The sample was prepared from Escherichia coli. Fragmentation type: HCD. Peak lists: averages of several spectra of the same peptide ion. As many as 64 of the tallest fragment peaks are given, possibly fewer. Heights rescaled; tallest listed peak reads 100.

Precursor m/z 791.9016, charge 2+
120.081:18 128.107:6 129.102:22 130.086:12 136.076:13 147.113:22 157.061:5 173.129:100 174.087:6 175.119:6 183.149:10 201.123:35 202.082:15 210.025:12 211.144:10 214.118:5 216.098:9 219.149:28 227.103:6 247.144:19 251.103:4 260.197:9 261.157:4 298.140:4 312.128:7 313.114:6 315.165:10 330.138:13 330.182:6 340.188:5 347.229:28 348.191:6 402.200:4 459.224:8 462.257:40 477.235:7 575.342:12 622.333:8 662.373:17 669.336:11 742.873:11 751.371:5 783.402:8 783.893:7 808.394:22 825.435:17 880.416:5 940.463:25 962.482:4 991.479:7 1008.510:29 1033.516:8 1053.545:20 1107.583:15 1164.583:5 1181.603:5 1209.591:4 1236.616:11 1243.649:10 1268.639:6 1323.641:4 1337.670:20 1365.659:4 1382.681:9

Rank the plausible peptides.
TVNSQLDYSLN[Deamidated]SLK
Confidence: secure, 99%

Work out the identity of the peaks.
129.10 → y1-H2O
130.09 → y1-NH3
136.08 → imm Y
147.11 → y1
173.13 → a2
174.09 → internal NS-CO
201.12 → b2
202.08 → internal NS
214.12 → internal VN
216.10 → internal SQ
251.10 → internal YS
260.20 → y2
298.14 → b3-NH3
312.13 → internal NSQ-H2O
315.17 → b3
330.14 → internal NSQ
347.23 → y3
402.20 → b4
462.26 → y4
575.34 → y5
662.37 → y6
825.44 → y7
940.46 → y8
1053.55 → y9
1164.58 → y10-NH3
1181.60 → y10
1268.64 → y11
1365.66 → y12-NH3
1382.68 → y12

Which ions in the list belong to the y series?
y1, y2, y3, y4, y5, y6, y7, y8, y9, y10, y11 and y12.

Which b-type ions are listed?
b2, b3 and b4.

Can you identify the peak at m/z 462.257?
The ion at m/z 462.257 is y4, corresponding to the last 4 residues (NSLK), charge 1+.